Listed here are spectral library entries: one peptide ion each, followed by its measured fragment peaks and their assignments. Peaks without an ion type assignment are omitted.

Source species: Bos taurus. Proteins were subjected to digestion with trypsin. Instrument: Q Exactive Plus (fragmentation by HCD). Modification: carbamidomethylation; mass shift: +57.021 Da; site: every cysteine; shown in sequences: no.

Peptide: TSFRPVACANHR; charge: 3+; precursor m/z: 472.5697
120.0810 140 Imm-F
133.0432 151 Imm-C(cam)
156.5927 33 y2++
158.0925 34 y1-NH3
161.0922 436 a2
169.1337 152 PV-CO internal
175.1191 386 y1
189.0870 203 b2
197.1283 42 PV internal
204.0802 32 AC-CO internal
213.6136 31 y3++
232.0752 29 AC internal
246.6316 59 b4++
249.1322 41 y4++
295.1570 116 b5++
304.1768 183 FR internal
312.1777 137 y2
320.6356 48 y5-NH3++
329.1479 125 y5++
344.6926 29 b6++
364.6670 42 y6++
391.2101 94 SFR internal
409.1941 61 y3-NH3
426.2209 270 y3
462.7268 85 y8++
480.2308 44 y4-NH3
492.2563 123 b4
497.2582 410 y4
500.2987 30 FRPV internal
532.2657 49 y9-NH3++
540.7776 133 y9++
605.8009 105 y10-NH3++
614.3124 899 y10++
640.2573 61 y5-NH3
648.8235 62 y11-H2O++
649.3182 162 y11-NH3++
657.2889 330 y5
657.8281 999 y11++
660.3835 67 a6
688.3781 122 b6
728.3247 210 y6
731.4221 80 a7
759.4144 188 b7
919.4476 30 b8
924.4465 238 y8
Probability: 0.99

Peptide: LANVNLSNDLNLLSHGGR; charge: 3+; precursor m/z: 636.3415
157.1337 686 a2
175.1193 396 y1
185.1286 654 b2
186.0879 249 AN internal
186.1233 579 NV-CO internal
200.1395 376 NL-CO internal
201.1234 611 LS internal
214.1187 424 NV internal
228.1342 288 NL internal
229.1181 289 DL internal
289.1617 395 y3
299.1717 806 b3
317.1098 209 SND internal
328.1619 178 NVN internal
426.2218 364 y4
495.2553 166 b5-NH3
513.2529 999 y5
598.3138 189 y11++
626.3370 700 y6
633.3171 186 y12-NH3++
641.8293 718 y12++
698.3699 278 y13++
739.4226 356 y7
746.8812 243 y14-NH3++
755.3937 504 y14++
853.4636 660 y8
966.5485 239 y9
1081.5782 159 y10
1195.6221 225 y11
1282.6497 426 y12
Probability: 0.99